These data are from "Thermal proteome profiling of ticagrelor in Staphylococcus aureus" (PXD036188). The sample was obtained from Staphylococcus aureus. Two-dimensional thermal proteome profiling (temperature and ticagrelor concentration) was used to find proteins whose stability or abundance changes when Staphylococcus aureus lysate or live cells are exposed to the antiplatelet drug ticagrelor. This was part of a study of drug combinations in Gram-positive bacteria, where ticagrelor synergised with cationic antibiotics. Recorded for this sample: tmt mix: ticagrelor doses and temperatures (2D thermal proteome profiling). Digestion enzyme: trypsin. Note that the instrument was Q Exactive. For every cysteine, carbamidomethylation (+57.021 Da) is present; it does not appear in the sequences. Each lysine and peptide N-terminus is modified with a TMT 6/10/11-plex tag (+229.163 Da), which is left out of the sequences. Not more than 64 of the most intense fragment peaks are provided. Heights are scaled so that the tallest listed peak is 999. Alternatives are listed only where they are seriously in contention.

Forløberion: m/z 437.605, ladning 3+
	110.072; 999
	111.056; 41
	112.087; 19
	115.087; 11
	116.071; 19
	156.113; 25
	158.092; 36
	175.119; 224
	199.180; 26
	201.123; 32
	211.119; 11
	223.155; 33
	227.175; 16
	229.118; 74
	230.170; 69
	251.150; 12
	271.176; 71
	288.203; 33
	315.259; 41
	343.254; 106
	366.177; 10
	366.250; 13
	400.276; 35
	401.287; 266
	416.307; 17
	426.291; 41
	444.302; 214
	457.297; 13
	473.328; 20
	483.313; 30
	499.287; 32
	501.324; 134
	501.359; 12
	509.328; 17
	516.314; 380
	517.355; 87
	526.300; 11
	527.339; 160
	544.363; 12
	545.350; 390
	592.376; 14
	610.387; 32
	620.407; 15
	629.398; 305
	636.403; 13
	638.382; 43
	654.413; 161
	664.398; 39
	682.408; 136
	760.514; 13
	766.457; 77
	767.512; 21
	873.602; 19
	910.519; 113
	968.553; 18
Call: LTTHIDLIR 99%
Calculated mass: 1309.7921 Da
Cleavages seen: 8 of 8
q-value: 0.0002
From protein: Imidazoleglycerol-phosphate dehydratase (hisB, P64372)
Position in protein: 145-153
Organism: Staphylococcus aureus
Peaks accounted for:
175.119  y1
288.203  y2
401.287  y3
516.314  y4
629.398  y5
766.457  y6
968.553  y8
343.254  b1
444.302  b2
545.350  b3
682.408  b4
910.519  b6
158.092  y1-NH3
271.176  y2-NH3
499.287  y4-NH3
426.291  b2-H2O
527.339  b3-H2O
664.398  b4-H2O
315.259  a1
416.307  a2
517.355  a3
654.413  a4
199.180  int(LI-CO)
201.123  int(ID-CO)
223.155  int(HI-CO)
227.175  int(LI)
229.118  int(ID)
251.150  int(HI)
366.177  int(HID)
110.072  immonium H
112.087  immonium R-NH3
230.170  cleaved tag